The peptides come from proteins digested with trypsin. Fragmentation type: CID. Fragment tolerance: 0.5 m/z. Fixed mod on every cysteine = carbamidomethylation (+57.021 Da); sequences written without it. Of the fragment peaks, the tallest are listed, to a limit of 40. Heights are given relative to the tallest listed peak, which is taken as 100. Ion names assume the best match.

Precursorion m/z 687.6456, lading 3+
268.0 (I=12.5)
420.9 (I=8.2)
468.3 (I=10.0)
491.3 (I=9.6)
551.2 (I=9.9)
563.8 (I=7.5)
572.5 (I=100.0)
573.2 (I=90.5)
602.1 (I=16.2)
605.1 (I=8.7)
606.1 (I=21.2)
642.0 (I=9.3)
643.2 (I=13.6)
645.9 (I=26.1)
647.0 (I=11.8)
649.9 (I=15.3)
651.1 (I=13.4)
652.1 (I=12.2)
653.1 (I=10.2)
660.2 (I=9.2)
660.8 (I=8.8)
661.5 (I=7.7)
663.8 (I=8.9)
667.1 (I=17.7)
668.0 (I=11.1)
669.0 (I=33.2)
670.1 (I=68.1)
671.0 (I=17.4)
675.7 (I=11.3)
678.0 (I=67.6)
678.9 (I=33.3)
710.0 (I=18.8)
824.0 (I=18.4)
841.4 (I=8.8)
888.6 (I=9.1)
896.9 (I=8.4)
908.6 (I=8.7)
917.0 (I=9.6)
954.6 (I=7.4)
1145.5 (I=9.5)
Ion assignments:
mz,ion
645.9,y(12)++
710.0,y(13)++
824.0,y(15)++
888.6,y(16)++
917.0,y(17)++
643.2,b(6)
678.0,b(12)++
268.0,b(3)-H2O or y(5)++
491.3,y(9)++ or b(9)++
908.6,b(17)++ or y(17)-NH3++
Suggested sequence: (ac)-ADGEDIQPLVCDNGTGMVK, 0.35
Precursor neutral mass: 2059.915 Da